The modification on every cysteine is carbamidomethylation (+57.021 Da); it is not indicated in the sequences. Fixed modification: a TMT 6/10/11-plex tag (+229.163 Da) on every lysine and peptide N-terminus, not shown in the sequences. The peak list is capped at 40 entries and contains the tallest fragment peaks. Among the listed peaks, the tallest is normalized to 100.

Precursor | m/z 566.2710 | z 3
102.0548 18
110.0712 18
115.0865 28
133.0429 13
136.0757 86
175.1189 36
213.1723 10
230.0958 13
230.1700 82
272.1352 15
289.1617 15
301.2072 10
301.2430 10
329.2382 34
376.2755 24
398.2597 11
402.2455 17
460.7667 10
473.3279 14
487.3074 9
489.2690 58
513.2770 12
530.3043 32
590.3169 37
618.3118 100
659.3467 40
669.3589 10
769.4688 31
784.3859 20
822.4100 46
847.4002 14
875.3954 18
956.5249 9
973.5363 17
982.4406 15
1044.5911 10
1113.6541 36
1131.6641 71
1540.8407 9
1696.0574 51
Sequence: VCEPCYEQLNR - secure, 99%
Chemical formula: C68[13C]4H114N19[15N]O23S2
Theoretical neutral mass: 1695.7912 Da
Explained intensity: 63%
Organism: Homo sapiens
Matched peaks: 102.0548 immonium E; 133.0429 immonium C(cam); 136.0757 immonium Y; 175.1189 y1; 230.1700 whole tag; 272.1352 y2-NH3; 289.1617 y2; 301.2430 a1; 329.2382 b1; 402.2455 y3; 489.2690 b2; 513.2770 y4-NH3; 530.3043 y4; 590.3169 a3; 618.3118 b3; 659.3467 y5; 822.4100 y6; 847.4002 a5; 875.3954 b5; 982.4406 y7

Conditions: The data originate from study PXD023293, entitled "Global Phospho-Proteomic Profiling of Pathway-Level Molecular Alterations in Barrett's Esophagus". The sample derives from Homo sapiens. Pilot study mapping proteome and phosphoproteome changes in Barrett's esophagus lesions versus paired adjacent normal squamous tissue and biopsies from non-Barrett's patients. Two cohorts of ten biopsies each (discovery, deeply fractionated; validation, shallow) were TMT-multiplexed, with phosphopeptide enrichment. Sample conditions: material: esophageal biopsy; multiplexed: Barrett's esophagus, paired adjacent normal and non-Barrett's control biopsies. The proteins underwent trypsin digestion. MS/MS acquired on Q Exactive HF-X. These are deconvoluted peaks, so an ion of higher charge, the precursor included, can appear at its 1+ m/z.